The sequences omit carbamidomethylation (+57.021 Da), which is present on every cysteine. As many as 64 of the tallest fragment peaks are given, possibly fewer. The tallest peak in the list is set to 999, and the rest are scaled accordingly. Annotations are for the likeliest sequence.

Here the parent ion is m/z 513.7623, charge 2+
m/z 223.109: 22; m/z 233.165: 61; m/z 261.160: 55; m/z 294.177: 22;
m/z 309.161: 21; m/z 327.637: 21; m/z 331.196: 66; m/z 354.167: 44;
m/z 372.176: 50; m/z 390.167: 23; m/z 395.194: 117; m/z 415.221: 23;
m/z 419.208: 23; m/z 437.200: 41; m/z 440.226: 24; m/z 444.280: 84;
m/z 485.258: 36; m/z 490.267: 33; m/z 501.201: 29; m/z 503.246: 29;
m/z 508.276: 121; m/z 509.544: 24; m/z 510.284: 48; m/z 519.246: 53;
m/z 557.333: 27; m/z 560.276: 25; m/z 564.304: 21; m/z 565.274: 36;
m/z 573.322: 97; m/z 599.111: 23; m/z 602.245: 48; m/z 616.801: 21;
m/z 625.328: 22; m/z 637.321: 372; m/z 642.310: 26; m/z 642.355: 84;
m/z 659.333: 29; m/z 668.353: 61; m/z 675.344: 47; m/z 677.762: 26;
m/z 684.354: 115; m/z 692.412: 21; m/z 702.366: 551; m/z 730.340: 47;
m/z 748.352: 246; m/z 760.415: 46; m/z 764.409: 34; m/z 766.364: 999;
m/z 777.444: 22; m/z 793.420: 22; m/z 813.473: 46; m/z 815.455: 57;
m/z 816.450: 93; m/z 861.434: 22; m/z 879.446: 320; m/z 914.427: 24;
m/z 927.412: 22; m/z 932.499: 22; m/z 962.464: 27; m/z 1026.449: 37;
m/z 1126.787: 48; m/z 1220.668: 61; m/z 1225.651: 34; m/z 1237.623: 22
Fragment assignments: 233.165: a2, 261.160: b2, 331.196: y3-CH4SO, 354.167: int. LEE-H2O, 372.176: int. LEE, 390.167: int. EIM[+15.9949], 395.194: y3, 440.226: y7^2, 444.280: y4-CH4SO, 485.258: int. LEEI, 490.267: y4-H2O, 508.276: y4, 519.246: b4, 573.322: y5-CH4SO, 637.321: y5, 702.366: y6-CH4SO, 748.352: y6-H2O, 766.364: y6, 861.434: y7-H2O, 879.446: y7
Best candidate: FLEEIM[+15.9949]TK 99%
Calculated mass: 1025.5103 Da; Mass error: -0.3 ppm; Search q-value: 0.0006; Source protein: Inosine-5'-monophosphate dehydrogenase 2 (Impdh2, P24547); Position in protein: 174-181; Taxon: Mus musculus; Neutral mass: 1025.510 Da

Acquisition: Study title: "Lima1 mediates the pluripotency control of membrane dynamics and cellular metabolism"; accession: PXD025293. Sample origin: Mus musculus. Conditions of this sample: treatment: proximity-dependent biotinylation of Lima1 interactors; extract: anti-biotin antibody enrichment of biotinylated peptides. Cleaved with trypsin. What were the spectra measured on? timsTOF Pro. Fragment m/z values are singly charged equivalents where a charge could be assigned, and as recorded otherwise.